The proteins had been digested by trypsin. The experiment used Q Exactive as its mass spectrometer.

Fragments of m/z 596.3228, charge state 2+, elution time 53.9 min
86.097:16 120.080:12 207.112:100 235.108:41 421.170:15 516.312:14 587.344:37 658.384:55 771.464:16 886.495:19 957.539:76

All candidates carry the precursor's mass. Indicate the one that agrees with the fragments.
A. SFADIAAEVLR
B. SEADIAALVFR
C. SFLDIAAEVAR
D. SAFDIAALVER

SFADIAAEVLR, listed as A.

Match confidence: 0.99
Peak labels:
| m/z | ion |
|---|---|
| 207.112 | a2+ |
| 957.539 | y9+ |
| 658.384 | y6+ |
| 235.108 | b2+ |
| 587.344 | y5+ |
| 886.495 | y8+ |
| 771.464 | y7+ |
| 86.097 | immonium L/I |
| 421.170 | b4+ |
| 516.312 | y4+ |
| 120.080 | immonium F |